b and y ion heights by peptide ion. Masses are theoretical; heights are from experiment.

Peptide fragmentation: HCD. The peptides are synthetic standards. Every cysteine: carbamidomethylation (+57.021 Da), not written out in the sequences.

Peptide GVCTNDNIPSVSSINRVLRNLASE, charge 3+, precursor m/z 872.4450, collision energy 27
157.097 3 b2+
235.092 1 y2+
317.128 6 b3+
418.175 1 b4+
586.331 1 y10++
686.389 1 y12++
729.905 4 y13++
779.439 1 y14++
822.955 1 y15++
871.481 100 y16++
874.372 3 b8+
928.023 11 y17++
985.045 13 y18++
1042.558 18 y19++
1099.580 25 y20++
1150.104 29 y21++
1155.603 2 b21++
1191.121 1 b22++
1230.119 10 y22++

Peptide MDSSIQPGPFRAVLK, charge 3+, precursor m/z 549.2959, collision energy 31
147.113 45 y1+
247.075 34 b2+
260.197 19 y2+
334.107 4 b3+
415.766 3 y7++
430.302 10 y4+
444.277 3 y8++
492.803 63 y9++
556.832 5 y10++
613.374 4 y11++
656.890 12 y12++
700.406 66 y13++
750.387 11 b14++
757.920 58 y14++
830.525 4 y7+
887.546 4 y8+
984.599 100 y9+
1112.657 12 y10+

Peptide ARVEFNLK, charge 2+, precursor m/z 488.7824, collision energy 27
147.113 67 y1+
228.146 7 b2+
260.197 28 y2+
302.166 2 b5++
327.214 2 b3+
359.188 13 b6++
374.240 5 y3+
415.730 3 b7++
453.264 1 y7++
456.257 30 b4+
521.308 11 y4+
603.325 25 b5+
650.351 3 y5+
717.368 100 b6+
749.419 9 y6+
830.452 47 b7+

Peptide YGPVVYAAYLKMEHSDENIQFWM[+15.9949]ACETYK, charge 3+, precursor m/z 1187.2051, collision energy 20
310.176 17 y2+
411.224 28 y3+
417.213 59 b4+
516.282 100 b5+
540.266 17 y4+
679.345 50 b6+
700.297 30 y5+
750.382 27 b7+
771.334 38 y6+
811.905 20 b14++
821.419 22 b8+
912.935 20 b16++
918.370 31 y7+
977.456 20 b17++
1034.478 38 b18++
1037.935 26 y16++
1091.020 83 b19++
1097.567 26 b10+
1102.457 16 y17++
1104.449 78 y8+
1155.049 66 b20++
1167.977 18 y18++
1228.583 38 b21++
1251.517 71 y9+
1288.566 20 y20++
1321.623 20 b22++
1379.576 69 y10+
1485.745 18 b13+
1492.660 22 y11+
1522.667 90 y24++
1572.201 24 y25++

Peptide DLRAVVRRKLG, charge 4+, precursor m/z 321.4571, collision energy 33
189.123 4 y2+
193.113 2 b3++
229.118 1 b2+
237.163 1 y4++
276.524 1 y7+++
300.203 4 y8+++
315.214 2 y5++
317.218 3 y3+
322.870 1 b8+++
352.237 100 y9+++
364.748 59 y6++
385.219 5 b3+
389.931 94 y10+++
403.263 3 b10+++
414.282 29 y7++
449.801 46 y8++
456.257 2 b4+
473.319 6 y4+
483.801 1 b8++